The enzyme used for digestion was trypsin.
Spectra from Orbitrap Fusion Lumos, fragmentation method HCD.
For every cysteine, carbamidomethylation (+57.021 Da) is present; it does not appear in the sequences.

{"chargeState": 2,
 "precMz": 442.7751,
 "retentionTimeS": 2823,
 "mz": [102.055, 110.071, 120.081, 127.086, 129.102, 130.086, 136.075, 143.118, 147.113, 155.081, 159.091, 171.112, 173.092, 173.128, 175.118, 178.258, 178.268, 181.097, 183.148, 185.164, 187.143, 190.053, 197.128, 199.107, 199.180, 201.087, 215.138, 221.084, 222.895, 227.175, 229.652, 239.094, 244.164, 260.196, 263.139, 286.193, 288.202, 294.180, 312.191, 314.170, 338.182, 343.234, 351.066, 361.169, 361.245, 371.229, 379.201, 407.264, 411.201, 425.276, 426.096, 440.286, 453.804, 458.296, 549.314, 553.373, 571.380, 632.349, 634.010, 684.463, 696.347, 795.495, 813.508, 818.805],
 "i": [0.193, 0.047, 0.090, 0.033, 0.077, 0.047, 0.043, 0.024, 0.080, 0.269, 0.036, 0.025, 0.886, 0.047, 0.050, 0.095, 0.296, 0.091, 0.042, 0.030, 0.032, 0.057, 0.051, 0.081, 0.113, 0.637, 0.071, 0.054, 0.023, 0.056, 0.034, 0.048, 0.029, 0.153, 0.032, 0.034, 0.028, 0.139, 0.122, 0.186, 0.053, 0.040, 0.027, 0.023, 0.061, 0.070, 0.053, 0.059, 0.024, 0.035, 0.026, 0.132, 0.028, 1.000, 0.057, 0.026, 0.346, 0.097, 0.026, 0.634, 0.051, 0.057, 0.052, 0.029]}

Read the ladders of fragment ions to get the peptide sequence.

The 2+ precursor at m/z 442.7751 corresponds to a neutral mass of 883.536 Da.

Beginning at water plus a proton (19.018), read the y ions from the C-terminus:
y1 147.113: +128.095 = K
y2 260.196: +113.083 = L/I
y3 361.245: +101.049 = T
y4 458.296: +97.051 = P
y5 571.380: +113.084 = L/I
y6 684.463: +113.083 = L/I
y7 813.508: +129.045 = E
Difference between MH+ and the last y ion: 71.03 = A

Starting from a proton (1.007), the b series reads from the N-terminus:
b2 201.087: +200.080 = a mass that would fit A + E
b3 314.170: +113.083 = L/I

The assignment is AELLPTIK, and calculation gives its mass as 883.538 Da. Telling L from I takes more than these masses.

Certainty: 99%
Assigned peaks: 102.06 [imm E], 129.10 [y1-H2O], 130.09 [y1-NH3], 147.11 [y1], 171.11 [internal PT-CO], 173.09 [a2], 181.10 [internal PT-H2O], 187.14 [internal TI-CO], 197.13 [internal TI-H2O], 199.11 [internal PT], 199.18 [internal LL-CO], 201.09 [b2], 215.14 [internal TI], 227.18 [internal LL], 229.65 [y4^2], 260.20 [y2], 286.19 [y5^2], 294.18 [internal LPT-H2O], 312.19 [internal LPT], 314.17 [b3], 343.23 [y3-H2O], 361.25 [y3], 425.28 [internal LLPT], 440.29 [y4-H2O], 458.30 [y4], 553.37 [y5-H2O], 571.38 [y5], 684.46 [y6], 795.50 [y7-H2O], 813.51 [y7]